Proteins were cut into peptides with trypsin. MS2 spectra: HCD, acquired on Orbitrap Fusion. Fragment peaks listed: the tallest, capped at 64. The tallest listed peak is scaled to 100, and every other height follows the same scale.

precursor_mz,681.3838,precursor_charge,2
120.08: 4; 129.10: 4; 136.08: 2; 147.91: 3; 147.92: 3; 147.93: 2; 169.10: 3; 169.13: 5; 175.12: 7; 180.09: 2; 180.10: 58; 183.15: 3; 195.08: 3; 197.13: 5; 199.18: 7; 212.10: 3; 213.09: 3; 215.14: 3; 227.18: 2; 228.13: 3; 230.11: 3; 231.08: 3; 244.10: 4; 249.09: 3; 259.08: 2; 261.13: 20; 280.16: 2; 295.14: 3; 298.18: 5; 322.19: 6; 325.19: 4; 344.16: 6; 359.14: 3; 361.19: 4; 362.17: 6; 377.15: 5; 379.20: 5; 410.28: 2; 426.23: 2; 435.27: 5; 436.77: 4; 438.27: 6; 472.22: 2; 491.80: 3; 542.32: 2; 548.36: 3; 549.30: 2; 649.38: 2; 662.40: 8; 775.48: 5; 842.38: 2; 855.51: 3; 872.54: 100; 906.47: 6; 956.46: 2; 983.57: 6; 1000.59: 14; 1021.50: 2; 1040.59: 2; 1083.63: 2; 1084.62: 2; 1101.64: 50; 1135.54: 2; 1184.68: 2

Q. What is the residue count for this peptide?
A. Its length is 11 residues.

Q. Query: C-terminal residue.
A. The residue is arginine (R).

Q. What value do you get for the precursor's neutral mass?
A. Taking the proton mass 1.00728 off the m/z and then multiplying by 2 gives 1360.753 Da.

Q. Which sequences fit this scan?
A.
1. IM[Oxidation]TQPINLIFR - 99%

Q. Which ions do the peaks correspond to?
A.
ion	m/z
imm. F	120.08
y1	175.12
b2-64	197.13
internal-LI-28	199.18
internal-TQ-18	212.10
internal-LI	227.18
internal-IN	228.13
internal-TQ	230.11
internal-M[Oxidation]T-18	231.08
internal-M[Oxidation]T	249.09
b2	261.13
b3-64	298.18
y2	322.19
internal-PIN	325.19
b3-18	344.16
internal-M[Oxidation]TQ-18	359.14
b3	362.17
internal-M[Oxidation]TQ	377.15
b4-64	426.23
y3	435.27
y7^2	436.77
internal-PINL	438.27
b4-18	472.22
y9-18^2	542.32
y4	548.36
prec-64^2	649.38
y5	662.40
y6	775.48
y7-17	855.51
y7	872.54
y8-17	983.57
y8	1000.59
b9	1040.59
y9-18	1083.63
y9-17	1084.62
y9	1101.64
y10-64	1184.68

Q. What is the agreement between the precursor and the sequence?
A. Computed m/z 681.3841, giving -0.5 ppm error.

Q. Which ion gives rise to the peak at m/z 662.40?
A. The signal at m/z 662.40 corresponds to y5, namely the last 5 residues (NLIFR), charge 1+.

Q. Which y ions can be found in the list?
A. y1, y2, y3, y4, y5, y6, y7, y8 and y9.